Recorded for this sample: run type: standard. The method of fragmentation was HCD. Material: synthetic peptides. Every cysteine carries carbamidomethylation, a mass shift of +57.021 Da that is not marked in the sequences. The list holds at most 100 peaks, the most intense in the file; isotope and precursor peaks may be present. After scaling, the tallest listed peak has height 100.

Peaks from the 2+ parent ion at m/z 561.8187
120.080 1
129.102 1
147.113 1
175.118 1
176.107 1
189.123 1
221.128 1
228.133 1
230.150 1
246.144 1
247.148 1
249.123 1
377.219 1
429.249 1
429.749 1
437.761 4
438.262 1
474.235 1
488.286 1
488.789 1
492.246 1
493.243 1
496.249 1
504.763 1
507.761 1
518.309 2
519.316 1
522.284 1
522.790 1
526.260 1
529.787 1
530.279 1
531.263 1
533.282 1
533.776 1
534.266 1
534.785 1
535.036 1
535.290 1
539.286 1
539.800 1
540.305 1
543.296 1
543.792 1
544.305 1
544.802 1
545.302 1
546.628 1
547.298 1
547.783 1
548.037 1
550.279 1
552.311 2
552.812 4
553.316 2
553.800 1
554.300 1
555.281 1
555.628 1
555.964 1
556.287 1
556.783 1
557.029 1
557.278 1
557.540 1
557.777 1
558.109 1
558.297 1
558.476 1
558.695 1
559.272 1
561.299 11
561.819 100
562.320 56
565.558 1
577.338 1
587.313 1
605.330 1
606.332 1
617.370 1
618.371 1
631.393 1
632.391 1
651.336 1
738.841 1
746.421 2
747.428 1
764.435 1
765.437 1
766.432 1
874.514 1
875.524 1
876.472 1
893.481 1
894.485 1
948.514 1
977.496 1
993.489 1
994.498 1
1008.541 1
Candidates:
- FTKDLPVFR, probability 99%
Molecular formula: C54H83N13O13 | Calculated monoisotopic mass: 1121.6233 Da | Precursor error: -0.4 ppm | Explained intensity: 88% | Order not fixed by the main ion series: P6-F8
Peak labels:
  120.08 imm. F
  175.12 y1+
  221.13 a2+
  230.15 int(TK)
  249.12 b2+
  377.22 b3+
  429.25 y7-NH3++
  429.75 y7-NH3++ isotope
  437.76 y7++
  438.26 y7++ isotope
  474.24 b4-H2O+
  488.29 y8++
  488.79 y8++ isotope
  492.25 b4+
  518.31 y4+
  519.32 y4+ isotope
  552.81 prec-H2O++
  553.32 prec-H2O++ isotope
  561.82 prec++
  562.32 prec++ isotope
  577.34 a5+
  587.31 b5-H2O+
  605.33 b5+
  606.33 b5+ isotope
  631.39 y5+
  632.39 y5+ isotope
  746.42 y6+
  747.43 y6+ isotope
  874.51 y7+
  875.52 y7+ isotope
  948.51 b8+